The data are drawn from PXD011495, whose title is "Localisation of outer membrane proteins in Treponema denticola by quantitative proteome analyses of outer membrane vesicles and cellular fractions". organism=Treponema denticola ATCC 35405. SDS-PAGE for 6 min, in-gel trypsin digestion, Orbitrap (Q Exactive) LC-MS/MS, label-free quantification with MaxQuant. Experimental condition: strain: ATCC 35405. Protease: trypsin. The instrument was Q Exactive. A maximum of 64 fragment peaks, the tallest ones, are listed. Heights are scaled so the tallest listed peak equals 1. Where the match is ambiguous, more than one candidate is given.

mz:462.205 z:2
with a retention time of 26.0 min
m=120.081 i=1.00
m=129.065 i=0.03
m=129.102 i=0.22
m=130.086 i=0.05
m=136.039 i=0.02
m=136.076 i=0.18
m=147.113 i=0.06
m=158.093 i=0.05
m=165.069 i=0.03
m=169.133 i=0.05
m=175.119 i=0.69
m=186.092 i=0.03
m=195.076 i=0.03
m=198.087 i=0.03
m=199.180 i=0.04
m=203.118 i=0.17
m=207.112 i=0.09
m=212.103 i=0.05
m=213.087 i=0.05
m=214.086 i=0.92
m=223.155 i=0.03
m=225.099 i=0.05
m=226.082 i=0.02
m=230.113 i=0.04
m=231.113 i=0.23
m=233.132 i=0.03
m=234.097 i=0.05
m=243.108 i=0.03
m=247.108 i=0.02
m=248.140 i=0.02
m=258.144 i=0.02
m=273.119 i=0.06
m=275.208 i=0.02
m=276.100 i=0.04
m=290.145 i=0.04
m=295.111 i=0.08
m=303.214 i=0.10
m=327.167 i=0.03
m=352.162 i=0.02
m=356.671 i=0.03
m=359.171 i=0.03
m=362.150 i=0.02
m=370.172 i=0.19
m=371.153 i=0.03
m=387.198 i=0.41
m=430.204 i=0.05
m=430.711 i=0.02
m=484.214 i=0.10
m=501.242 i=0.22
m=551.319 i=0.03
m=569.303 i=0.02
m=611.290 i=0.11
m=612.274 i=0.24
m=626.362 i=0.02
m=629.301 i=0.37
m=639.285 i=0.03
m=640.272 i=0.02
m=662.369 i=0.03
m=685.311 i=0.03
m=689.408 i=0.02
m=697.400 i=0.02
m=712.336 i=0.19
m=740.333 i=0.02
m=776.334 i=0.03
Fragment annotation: 175.12 [y1 +R] | 290.15 [y2 +D] | 387.20 [y3 +P] | 501.24 [y4 +N] | 629.30 [y5 +Q] | 776.33 [y6 +M(+15.99)] | 295.11 [b2 +FM(+15.99)] | 158.09 [y1-NH3] | 273.12 [y2-NH3] | 370.17 [y3-NH3] | 484.21 [y4-NH3] | 611.29 [y5-H2O] | 612.27 [y5-NH3] | 712.34 [y6-CH4SO] | 231.11 [b2-CH4SO] | 359.17 [b3-CH4SO] | 430.20 [p-CH4SO++] | 212.10 [int NP] | 213.09 [int PD] | 243.11 [int QN] | 276.10 [int M(+15.99)Q] | 120.08 [immonium F]
Proposed sequence: FM(+15.99)QNPDR [almost certain, 99%]
Modifications: oxidation on M2
Formula: C38H58N12O13S
Taxon: Treponema denticola
Order not fixed by the main ion series: none